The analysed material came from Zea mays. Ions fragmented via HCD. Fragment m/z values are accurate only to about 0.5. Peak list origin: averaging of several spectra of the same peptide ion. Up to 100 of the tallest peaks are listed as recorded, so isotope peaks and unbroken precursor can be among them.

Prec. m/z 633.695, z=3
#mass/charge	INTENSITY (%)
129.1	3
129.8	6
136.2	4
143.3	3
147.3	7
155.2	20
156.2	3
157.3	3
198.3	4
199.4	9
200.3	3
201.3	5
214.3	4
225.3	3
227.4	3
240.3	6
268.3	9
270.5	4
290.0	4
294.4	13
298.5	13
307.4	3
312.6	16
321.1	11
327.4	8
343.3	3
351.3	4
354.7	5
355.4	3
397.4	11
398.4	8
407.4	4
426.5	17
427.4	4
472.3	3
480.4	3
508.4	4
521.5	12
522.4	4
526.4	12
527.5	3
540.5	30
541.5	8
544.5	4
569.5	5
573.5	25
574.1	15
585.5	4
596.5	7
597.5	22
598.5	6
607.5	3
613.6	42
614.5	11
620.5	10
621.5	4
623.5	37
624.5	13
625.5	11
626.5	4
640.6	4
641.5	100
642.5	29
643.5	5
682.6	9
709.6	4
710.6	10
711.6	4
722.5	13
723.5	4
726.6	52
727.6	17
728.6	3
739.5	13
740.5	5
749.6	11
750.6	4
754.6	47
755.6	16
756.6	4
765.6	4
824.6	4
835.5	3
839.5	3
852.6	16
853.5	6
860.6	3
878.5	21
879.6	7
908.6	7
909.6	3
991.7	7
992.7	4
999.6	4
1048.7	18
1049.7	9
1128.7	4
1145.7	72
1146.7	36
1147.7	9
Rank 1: RIGVNTIPGIEEVNIFK
Confidence in the match: almost certain
Mods: none | Monoisotopic mass: 1898.0625 Da | Matched intensity: 56% | Backbone bonds with an ion: 13 of 16
Peak annotations: y1 147.3 | y2 294.4 | b3 327.4 | y3 407.4 | b4 or b8^2 426.5 | y4 521.5 | b5 540.5 | b5 iso1 541.5 | y10^2 573.5 | y5 620.5 | y5 iso1 621.5 | b6-H2O 623.5 | b12^2 640.6 | b6 641.5 | b6 iso1 642.5 | a7 726.6 | y6 749.6 | y6 iso1 750.6 | b7 754.6 | b7 iso1 755.6 | y7-H2O 860.6 | y7 878.5 | y7 iso1 879.6 | b9 908.6 | b9 iso1 909.6 | y8 991.7 | y8 iso1 992.7 | y9 1048.7 | y9 iso1 1049.7 | y10 1145.7 | y10 iso1 1146.7